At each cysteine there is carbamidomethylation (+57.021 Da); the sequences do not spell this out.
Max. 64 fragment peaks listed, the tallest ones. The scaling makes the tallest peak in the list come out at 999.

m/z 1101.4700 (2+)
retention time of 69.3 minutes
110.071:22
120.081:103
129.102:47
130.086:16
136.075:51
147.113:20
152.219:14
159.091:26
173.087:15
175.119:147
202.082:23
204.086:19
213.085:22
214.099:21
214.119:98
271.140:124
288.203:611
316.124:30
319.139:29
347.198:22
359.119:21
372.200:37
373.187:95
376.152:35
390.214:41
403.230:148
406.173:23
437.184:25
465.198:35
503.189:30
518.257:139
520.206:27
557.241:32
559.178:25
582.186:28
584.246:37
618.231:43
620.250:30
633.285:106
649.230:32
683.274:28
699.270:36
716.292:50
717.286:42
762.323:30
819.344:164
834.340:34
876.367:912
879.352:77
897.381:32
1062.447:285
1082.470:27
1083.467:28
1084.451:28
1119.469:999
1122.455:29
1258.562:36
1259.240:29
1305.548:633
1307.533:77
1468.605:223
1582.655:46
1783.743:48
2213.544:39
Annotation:
175.12,y1
288.20,y2
403.23,y3
518.26,y4
633.29,y5
762.32,y6
819.34,y7
876.37,y8
1062.45,y9
1119.47,y10
1305.55,y11
1468.61,y12
1582.66,y13
1783.74,y15
214.12,b2
271.14,b3
1082.47,b9
716.29,b7-NH3
1122.46,b10-NH3
202.08,SN internal
316.12,SNN internal
319.14,NGF internal
359.12,GGED internal
406.17,NGFS internal
120.08,immonium F
136.08,immonium Y
159.09,immonium W
1083.47,b9 iso1
Ranking:
* VNGFSNNYWGWGGEDDDLR selected as M+1, probability 90%
Modified residues: none
Intensity explained: 81%
Backbone bonds with an ion: 16 of 18
Source protein: Beta-1,4-galactosyltransferase 4 (B4GALT4, O60513)
Residues: 246-264
Observed mass: 2200.925 Da (M+1 peak)
Residues the ladder does not order: V1-N2, S5-N6

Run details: Sample origin: Homo sapiens. The digesting enzyme was trypsin. Ions fragmented via HCD.